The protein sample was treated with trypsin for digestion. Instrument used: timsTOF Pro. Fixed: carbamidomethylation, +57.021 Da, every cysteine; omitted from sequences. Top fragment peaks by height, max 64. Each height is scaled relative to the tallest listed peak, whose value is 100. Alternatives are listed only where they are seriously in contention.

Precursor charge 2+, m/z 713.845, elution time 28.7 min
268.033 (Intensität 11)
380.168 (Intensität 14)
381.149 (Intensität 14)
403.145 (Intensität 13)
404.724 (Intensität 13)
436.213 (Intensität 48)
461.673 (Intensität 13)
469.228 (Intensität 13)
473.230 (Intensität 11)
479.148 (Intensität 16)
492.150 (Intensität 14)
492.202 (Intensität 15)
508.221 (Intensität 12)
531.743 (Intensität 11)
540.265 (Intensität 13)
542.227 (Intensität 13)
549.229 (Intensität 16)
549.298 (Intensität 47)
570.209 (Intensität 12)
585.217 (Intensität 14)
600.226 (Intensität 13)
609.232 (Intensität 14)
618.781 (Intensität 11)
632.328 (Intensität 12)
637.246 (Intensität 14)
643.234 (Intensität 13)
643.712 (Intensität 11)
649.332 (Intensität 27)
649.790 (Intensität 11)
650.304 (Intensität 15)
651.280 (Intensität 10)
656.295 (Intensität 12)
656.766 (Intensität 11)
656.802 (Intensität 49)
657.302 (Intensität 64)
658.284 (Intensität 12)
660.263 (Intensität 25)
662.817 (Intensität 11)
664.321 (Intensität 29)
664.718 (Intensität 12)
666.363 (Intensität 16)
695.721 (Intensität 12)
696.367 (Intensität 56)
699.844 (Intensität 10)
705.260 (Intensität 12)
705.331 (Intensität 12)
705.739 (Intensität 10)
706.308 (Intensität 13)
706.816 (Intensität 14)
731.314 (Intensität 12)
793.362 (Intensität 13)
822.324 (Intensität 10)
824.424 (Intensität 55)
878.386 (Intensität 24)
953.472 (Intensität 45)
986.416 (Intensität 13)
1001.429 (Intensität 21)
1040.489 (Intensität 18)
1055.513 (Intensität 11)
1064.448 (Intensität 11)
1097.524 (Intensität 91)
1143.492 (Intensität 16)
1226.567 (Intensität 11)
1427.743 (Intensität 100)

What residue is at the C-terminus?
R, that is, arginine.

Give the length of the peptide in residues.
13 residues in total.

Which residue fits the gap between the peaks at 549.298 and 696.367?
Difference 147.069, in line with phenylalanine (F) (residue mass 147.068).

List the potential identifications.
1. VTEGSEQFISSSR: firm, 99%

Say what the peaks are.
403.145: internal EGSE, 436.213: y4, 540.265: y10-H2O++, 549.298: y5, 664.321: y12++, 696.367: y6, 705.331: prec-NH3++, 731.314: b7, 824.424: y7, 878.386: b8, 953.472: y8, 1040.489: y9, 1097.524: y10, 1226.567: y11

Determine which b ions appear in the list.
b7 and b8.